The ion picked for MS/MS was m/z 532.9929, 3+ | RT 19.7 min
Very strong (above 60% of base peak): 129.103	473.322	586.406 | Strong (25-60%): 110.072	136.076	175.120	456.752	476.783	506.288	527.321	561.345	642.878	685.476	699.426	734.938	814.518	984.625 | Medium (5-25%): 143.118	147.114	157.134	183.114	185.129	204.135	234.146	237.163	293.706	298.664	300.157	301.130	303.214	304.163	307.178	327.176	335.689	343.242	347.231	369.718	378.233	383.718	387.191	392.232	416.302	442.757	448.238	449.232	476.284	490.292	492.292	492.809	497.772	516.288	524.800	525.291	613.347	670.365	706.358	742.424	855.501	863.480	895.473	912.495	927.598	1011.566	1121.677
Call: KAIYHGLEVIGIKR
Probability correct: 0.99
PTMs: none
Elemental formula: C74H125N21O18
Calculated mass: 1595.9511 Da
Matched intensity: 74%
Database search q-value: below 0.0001
Source protein: ATP-dependent 6-phosphofructokinase (pfkA, A0A1M6K6Q3)
Residues the ladder does not order: none
Fragment annotation: 110.072 -> Imm-H, 136.076 -> Imm-Y, 157.134 -> internal AI-CO, 175.120 -> y1, 183.114 -> b2-NH3, 185.129 -> internal AI, 237.163 -> y4++, 293.706 -> y5++, 298.664 -> b5-NH3++, 300.157 -> internal GLE, 301.130 -> internal YH, 303.214 -> y2, 307.178 -> b5++, 327.176 -> b6-NH3++, 335.689 -> b6++, 343.242 -> y6++, 383.718 -> b7-NH3++, 392.232 -> b7++, 416.302 -> y3, 448.238 -> b8-NH3++, 456.752 -> b8++, 473.322 -> y4, 476.284 -> b4, 490.292 -> y13+++, 492.809 -> y9++, 497.772 -> b9-NH3++, 506.288 -> b9++, 527.321 -> precursor-NH3+++, 561.345 -> y10++, 586.406 -> y5, 613.347 -> b5, 642.878 -> y11++, 670.365 -> b6, 685.476 -> y6, 699.426 -> y12++, 734.938 -> y13++, 814.518 -> y7, 895.473 -> b8-NH3, 912.495 -> b8, 927.598 -> y8, 984.625 -> y9, 1011.566 -> b9, 1121.677 -> y10

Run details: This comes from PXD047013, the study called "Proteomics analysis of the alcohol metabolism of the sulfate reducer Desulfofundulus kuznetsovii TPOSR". Material from Desulfofundulus sp. TPOSR was analysed. The sample: strain: TPOSR (DSM 110707); genome: GCF_011393055.1; material: cells; treatment: lactate (20 mM) as electron donor; time: mid-exponential phase. Protease for the digest: trypsin. These are HCD spectra acquired on Orbitrap Exploris 480.